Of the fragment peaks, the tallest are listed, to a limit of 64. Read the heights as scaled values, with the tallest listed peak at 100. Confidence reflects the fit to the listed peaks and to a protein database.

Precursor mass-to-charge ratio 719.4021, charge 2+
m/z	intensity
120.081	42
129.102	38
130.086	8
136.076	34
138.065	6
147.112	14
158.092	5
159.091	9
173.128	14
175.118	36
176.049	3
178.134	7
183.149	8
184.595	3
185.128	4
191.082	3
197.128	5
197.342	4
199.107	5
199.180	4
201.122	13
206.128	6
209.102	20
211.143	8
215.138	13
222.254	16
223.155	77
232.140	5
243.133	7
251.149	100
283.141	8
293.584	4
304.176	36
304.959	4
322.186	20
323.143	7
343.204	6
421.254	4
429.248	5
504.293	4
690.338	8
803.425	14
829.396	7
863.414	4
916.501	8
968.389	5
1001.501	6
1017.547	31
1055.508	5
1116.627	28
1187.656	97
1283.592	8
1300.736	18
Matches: {"HLAVTLLTEEVGR": "99%"}
PTMs: none; Precursor error: -6.3 ppm; Intensity explained: 63%; Bond coverage: 9 of 12; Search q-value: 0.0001; Source protein: Zinc finger SWIM domain-containing protein 1 (Zswim1, Q9CWV7); Residues: 410-422; Taxon: Mus musculus; Observed mass: 1436.790 Da; Order taken from the database: T8-V11
Matched peaks: y1 = 175.118; y2 = 232.140; y6 = 690.338; y7 = 803.425; y8 = 916.501; y9 = 1017.547; y10 = 1116.627; y11 = 1187.656; y12 = 1300.736; b2 = 251.149; b3 = 322.186; b4 = 421.254; y1-NH3 = 158.092; b3-H2O = 304.176; b5-H2O = 504.293; a2 = 223.155; internal VT-CO = 173.128; internal LA = 185.128; internal TL-H2O = 197.128; internal VT = 201.122; internal TL = 215.138

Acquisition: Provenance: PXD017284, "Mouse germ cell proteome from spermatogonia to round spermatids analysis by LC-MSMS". This one is from Mus musculus. Recorded for this sample: material: male germ cells; fraction: fraction 2. Protein cleavage by trypsin. Which instrument and fragmentation? Q Exactive HF and HCD.